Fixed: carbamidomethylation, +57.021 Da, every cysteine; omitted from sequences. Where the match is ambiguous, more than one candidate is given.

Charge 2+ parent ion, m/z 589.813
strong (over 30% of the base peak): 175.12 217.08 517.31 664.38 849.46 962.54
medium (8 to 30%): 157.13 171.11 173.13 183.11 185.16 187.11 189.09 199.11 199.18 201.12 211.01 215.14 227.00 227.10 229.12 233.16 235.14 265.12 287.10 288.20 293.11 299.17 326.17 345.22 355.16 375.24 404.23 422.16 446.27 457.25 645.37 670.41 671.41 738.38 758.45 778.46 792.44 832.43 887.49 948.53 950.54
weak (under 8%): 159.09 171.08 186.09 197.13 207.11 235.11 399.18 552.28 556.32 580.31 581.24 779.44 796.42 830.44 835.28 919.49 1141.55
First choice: SEIGQFAASIR
Est. probability: 99%
Alternatives: none found
Modified residues: none
Bonds covered: 9 of 10
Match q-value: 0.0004
Peak labels:
849.46 y8
217.08 b2
664.38 y6
517.31 y5
175.12 y1
962.54 y9
189.09 a2
201.12 internal-SI
792.44 y7
446.27 y4
288.20 y2
171.11 internal-IG
832.43 y8-NH3
299.17 internal-IGQ
375.24 y3
173.13 internal-SI-CO
183.11 internal-SI-H2O
186.09 internal-GQ

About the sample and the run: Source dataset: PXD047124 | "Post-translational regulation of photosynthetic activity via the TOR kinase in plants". The sample under study is from Nicotiana benthamiana. The study asks how TOR kinase regulates the chloroplast ppGpp synthase RSH3. Proteomic runs in Nicotiana benthamiana leaves test proximity labelling of proteins by TurboID-LST8 against a TurboID-YFP control (with or without co-expressed RSH3-GFP, 30 min or 2 h biotin). They also map phosphosites on immunoprecipitated RSH3 N-terminal region-GFP after TOR inhibition with AZD-8055 or a mock control. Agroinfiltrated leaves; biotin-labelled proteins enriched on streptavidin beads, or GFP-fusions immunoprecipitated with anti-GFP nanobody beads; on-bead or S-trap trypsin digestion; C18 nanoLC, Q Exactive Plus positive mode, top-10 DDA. The sample: material: leaf; treatment: biotin labelling; time: 2 h; extract: streptavidin enrichment of biotinylated proteins. The protease used was trypsin. These are HCD spectra.